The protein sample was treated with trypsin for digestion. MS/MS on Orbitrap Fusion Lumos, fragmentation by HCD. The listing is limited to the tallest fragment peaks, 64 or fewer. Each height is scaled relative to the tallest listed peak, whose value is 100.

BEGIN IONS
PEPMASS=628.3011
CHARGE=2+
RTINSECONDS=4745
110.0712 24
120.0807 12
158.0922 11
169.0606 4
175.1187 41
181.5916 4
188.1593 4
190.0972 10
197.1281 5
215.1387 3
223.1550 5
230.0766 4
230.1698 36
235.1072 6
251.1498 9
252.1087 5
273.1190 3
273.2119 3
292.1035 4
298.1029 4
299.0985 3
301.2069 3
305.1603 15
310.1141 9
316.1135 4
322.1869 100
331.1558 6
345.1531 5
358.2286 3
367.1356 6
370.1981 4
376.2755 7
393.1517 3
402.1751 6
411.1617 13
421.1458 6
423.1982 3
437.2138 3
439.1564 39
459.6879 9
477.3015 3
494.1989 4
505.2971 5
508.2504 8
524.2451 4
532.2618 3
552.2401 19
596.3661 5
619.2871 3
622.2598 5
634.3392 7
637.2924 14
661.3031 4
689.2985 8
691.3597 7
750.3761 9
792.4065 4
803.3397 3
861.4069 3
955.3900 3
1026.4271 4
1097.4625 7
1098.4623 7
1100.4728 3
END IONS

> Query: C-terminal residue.
R (arginine).

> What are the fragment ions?
y1 = 175.1187; y3 = 393.1517; y6 = 622.2598; y9 = 955.3900; b1 = 301.2069; b2 = 358.2286; b3 = 505.2971; b4 = 634.3392; b5 = 691.3597; b6 = 792.4065; y1-NH3 = 158.0922; y2-NH3 = 273.1190; a1 = 273.2119; a3 = 477.3015; immonium F = 120.0807; tag ion = 230.1698

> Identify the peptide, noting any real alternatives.
1. (tmt)-AGFEGTACDR (0.99)

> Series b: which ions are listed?
b1, b2, b3, b4, b5 and b6.

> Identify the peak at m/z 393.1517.
Identity of m/z 393.1517: y3 - the last 3 residues (CDR), charge 1+.

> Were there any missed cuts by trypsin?
Zero.